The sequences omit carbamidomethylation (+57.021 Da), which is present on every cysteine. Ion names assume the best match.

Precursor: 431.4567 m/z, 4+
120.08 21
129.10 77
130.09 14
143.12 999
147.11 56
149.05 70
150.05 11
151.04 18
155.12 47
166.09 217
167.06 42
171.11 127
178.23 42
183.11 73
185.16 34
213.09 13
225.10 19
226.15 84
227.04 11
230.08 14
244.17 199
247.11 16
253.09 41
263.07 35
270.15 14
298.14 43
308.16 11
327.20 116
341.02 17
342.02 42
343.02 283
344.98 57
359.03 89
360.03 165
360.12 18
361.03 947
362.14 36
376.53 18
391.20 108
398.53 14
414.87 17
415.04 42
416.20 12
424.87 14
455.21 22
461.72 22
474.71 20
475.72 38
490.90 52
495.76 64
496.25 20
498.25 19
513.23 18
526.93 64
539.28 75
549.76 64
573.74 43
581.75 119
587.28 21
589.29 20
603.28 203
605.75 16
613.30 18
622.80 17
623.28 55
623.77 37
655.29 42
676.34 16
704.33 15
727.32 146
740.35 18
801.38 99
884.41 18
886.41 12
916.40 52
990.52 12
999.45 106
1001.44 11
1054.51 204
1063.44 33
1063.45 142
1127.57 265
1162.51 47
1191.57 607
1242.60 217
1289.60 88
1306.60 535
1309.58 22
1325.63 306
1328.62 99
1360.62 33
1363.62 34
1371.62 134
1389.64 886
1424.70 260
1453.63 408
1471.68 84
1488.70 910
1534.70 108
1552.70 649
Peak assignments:
143.12 a2
1488.70 y13-CH4SO
1389.64 y12-CH4SO
1552.70 y13
1191.57 y10
1306.60 y11
1453.63 y12
1127.57 y10-CH4SO
1242.60 y11-CH4SO
1054.51 y9
603.28 y5
244.17 y2
727.32 y12 2+
171.11 b2
327.20 y3-CH4SO
391.20 y3
1534.70 y13-H2O
226.15 y2-H2O
129.10 y1-H2O
539.28 y5-CH4SO
147.11 y1
362.14 int. VM(ox)D
587.28 y10-H2O 2+
360.12 int. PDM(ox)
740.35 y6
676.34 y6-CH4SO
130.09 y1-NH3
990.52 y9-CH4SO
Best candidate: GLVM(ox)DHGTRHPDM(ox)PK (very strong, 99%)
PTMs: oxidation on M4 and oxidation on M13; Chemical formula: C71H115N23O23S2; Precursor error: -0.0 ppm; Cleavages seen: 10 of 14; Organism: Trichoplusia ni; Order not shown by the fragments: G1-L2, G7-R9, P11-D12

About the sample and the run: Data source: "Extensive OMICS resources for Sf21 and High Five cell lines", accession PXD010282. The study covers Spodoptera frugiperda and Trichoplusia ni. Experimental condition: strain: High Five; material: cells; extract: tryptic peptides, high pH reversed-phase prefractionated; method: MaxQuant Andromeda peak list, HCD FTMS. Proteolysis: trypsin. The peak lists were processed by MaxQuant, which moves fragments of known charge to their 1+ m/z.